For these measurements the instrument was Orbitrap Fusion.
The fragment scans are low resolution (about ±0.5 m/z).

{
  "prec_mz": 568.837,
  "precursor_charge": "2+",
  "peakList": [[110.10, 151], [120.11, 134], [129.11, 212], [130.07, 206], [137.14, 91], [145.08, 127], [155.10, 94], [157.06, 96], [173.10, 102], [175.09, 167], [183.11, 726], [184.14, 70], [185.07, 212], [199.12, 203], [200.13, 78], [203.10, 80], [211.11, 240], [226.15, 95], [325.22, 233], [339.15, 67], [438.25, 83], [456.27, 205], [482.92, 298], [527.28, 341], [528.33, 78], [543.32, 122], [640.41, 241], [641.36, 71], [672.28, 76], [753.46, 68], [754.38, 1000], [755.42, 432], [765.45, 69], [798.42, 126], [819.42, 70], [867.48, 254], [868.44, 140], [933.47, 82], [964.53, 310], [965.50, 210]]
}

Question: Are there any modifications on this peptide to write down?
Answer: Yes, this peptide carries a heavy SILAC label on R11.

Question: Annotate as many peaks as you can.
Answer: y(1) 185.07, y(4) 456.27, y(5) 527.28, y(6) 640.41, y(7) 754.38, y(8) 867.48, y(9) 964.53, y(9)++ 482.92, b(2) 173.10, y(4)-H2O 438.25, b(2)-H2O 155.10, a(2) 145.08, y(5) 13C 528.33, y(6) 13C 641.36, y(7) 13C 755.42, y(8) 13C 868.44, y(9) 13C 965.50

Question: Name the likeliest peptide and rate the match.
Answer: ATPINLASAIR[Label:13C(6)15N(4)] (prob. 99%)

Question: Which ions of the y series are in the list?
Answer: y1, y4, y5, y6, y7, y8 and y9.

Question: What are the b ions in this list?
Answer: b2.

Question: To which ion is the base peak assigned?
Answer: m/z: 754.38 | Ion: y(7) | Description: the last 7 residues (NLASAIR), charge 1+

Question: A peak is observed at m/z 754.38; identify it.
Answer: The ion y(7) gives the peak at m/z 754.38; it corresponds to the last 7 residues (NLASAIR), charge 1+.